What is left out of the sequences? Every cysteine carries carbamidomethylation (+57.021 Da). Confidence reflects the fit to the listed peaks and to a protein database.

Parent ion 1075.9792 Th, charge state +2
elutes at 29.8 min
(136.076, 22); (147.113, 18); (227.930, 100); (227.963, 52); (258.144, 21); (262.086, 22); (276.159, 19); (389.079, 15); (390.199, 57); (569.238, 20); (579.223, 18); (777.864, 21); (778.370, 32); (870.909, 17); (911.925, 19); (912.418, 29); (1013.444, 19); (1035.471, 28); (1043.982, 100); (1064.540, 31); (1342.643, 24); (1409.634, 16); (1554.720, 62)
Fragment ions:
y1 +K 147.113
y2 +E 276.159
y3 +N 390.199
y8 1064.540
y10 +YD 1342.643
y12 +PD 1554.720
y12++ 777.864
y2-H2O 258.144
b6-H2O 579.223
p-CH4SO++ 1043.982
internal M[Oxidation]GG 262.086
Y immonium 136.076
y12++ isotope 778.370
Ranked matches:
1. YTM[Oxidation]GGAPDYDRSQW[Trp->Kynurenin]LNEK [very low]
Observed mass: 2149.944 Da

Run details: Species listed for the study: Mus musculus and Heterocephalus glaber. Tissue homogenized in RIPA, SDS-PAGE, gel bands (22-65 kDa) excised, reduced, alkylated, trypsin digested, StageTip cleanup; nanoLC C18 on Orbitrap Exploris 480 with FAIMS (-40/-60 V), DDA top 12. Sample conditions: extract: in-gel tryptic digest. Digestion protease: trypsin. For these measurements the instrument was Orbitrap Exploris 480 and fragmentation was done by HCD.